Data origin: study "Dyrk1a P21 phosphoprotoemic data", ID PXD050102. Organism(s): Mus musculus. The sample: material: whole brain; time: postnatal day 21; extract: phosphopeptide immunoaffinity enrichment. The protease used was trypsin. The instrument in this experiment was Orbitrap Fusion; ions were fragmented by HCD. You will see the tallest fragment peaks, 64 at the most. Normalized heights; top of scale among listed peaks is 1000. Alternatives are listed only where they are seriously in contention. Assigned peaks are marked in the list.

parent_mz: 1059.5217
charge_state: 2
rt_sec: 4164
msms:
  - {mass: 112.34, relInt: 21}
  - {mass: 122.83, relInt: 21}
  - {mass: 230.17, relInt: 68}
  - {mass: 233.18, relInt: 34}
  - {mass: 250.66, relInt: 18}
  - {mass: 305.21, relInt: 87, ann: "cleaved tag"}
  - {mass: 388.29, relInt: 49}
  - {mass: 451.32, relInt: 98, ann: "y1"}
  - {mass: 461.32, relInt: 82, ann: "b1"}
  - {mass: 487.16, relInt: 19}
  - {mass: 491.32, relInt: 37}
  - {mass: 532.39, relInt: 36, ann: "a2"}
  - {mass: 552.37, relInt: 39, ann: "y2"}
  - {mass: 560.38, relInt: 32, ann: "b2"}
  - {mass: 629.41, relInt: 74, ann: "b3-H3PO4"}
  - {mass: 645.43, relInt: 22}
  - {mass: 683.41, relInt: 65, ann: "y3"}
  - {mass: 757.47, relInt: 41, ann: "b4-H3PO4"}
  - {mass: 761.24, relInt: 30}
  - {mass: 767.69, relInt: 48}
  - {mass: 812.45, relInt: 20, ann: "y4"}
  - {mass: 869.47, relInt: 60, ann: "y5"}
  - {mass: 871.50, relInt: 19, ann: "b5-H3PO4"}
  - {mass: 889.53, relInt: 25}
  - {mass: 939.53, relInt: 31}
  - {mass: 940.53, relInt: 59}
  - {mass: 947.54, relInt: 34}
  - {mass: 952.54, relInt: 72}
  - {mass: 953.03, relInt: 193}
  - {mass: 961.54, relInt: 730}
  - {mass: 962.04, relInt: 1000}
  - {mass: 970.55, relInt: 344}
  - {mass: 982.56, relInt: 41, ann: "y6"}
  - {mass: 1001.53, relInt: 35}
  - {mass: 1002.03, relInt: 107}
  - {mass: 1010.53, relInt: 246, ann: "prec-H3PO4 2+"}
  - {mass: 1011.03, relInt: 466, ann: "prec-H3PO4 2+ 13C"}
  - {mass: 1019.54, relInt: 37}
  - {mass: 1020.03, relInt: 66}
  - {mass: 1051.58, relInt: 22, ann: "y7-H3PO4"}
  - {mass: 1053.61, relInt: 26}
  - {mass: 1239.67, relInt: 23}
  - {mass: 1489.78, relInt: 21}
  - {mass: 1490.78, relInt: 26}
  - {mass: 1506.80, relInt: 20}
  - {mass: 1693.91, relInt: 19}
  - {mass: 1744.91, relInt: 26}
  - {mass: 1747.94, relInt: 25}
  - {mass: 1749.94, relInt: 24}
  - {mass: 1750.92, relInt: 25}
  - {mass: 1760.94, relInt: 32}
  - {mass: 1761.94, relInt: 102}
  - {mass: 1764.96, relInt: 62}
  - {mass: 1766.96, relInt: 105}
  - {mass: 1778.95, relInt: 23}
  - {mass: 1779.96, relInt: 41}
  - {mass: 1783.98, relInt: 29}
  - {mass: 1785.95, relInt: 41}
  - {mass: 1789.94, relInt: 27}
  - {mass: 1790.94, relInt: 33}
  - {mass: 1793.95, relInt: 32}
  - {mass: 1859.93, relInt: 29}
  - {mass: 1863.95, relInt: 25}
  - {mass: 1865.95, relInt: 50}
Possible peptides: {"[TMTpro]-RVS[Phospho]QNS[Phospho]LGEMTK[TMTpro]": "99%"}
Calculated monoisotopic mass: 2117.0239 Da; Precursor mass error: +2.4 ppm; Intensity explained: 26%; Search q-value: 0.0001; Measured neutral mass: 2117.029 Da